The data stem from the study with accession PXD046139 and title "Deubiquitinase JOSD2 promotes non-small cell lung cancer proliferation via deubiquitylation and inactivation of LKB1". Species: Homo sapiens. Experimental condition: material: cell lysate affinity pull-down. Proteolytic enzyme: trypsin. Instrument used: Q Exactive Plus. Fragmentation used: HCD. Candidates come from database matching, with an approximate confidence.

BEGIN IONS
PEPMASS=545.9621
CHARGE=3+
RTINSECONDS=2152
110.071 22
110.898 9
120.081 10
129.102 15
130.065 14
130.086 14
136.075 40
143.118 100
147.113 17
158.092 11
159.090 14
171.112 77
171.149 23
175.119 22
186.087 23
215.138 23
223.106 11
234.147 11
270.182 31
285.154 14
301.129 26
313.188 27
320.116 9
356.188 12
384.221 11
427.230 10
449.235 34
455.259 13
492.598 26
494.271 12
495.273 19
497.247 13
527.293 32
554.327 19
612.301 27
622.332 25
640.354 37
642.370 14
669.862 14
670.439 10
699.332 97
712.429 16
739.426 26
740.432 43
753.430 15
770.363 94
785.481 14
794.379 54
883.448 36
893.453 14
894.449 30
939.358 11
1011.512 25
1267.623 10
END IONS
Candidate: AVVVNAAQLASYSQSK
Chance of being right: 99%
PTMs: none
Calculated mass: 1634.8628 Da
From protein: Mitochondrial 2-oxoglutarate/malate carrier protein (SLC25A11, Q02978)
Residues: 191-206
Protein's organism: Homo sapiens
Neutral mass: 1634.864 Da
Order not fixed by the main ion series: A1-V2, N5-A6, S13-Q14
Peak assignments:
y1-H2O 129.102
y1-NH3 130.086
imm(Y) 136.075
a2 143.118
y1 147.113
int NA-CO 158.092
b2 171.112
int NA 186.087
y2 234.147
b3 270.182
int VNA 285.154
int VVN 313.188
y4 449.235
y9-H2O^2 497.247
b6 554.327
y5 612.301
y6 699.332
b8 753.430
y7 770.363
y8 883.448
y9 1011.512
y12 1267.623